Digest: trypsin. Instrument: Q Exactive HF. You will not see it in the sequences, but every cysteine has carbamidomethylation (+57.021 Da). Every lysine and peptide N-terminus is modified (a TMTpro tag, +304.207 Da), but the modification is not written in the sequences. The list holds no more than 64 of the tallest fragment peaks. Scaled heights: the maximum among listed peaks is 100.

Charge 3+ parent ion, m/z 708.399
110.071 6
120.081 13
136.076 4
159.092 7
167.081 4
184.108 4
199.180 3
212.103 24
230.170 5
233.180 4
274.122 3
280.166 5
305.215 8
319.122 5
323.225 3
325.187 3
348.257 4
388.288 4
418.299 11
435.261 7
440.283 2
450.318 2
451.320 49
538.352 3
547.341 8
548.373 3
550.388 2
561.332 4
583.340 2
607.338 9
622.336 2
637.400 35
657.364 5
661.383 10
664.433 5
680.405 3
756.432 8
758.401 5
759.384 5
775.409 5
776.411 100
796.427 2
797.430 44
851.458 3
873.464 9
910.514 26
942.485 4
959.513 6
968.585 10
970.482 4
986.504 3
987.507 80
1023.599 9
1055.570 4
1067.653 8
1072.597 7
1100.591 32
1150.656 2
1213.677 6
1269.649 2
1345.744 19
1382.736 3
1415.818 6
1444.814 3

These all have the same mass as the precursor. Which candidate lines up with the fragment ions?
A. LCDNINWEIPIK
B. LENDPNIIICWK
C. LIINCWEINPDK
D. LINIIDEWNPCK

Candidate B: LENDPNIIICWK.

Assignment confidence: near certain, 99%
Identified fragments:
  159.092 imm(W)
  184.108 internal-PN-CO
  212.103 internal-PN
  274.122 internal-IC
  305.215 tag ion
  325.187 internal-PNI
  418.299 b1
  451.320 y1
  547.341 b2
  637.400 y2
  661.383 b3
  758.401 b4-H2O
  759.384 b4-NH3
  776.411 b4
  797.430 y3
  873.464 b5
  910.514 y4
  959.513 a6
  970.482 b6-NH3
  987.507 b6
  1023.599 y5
  1072.597 a7
  1100.591 b7
  1213.677 b8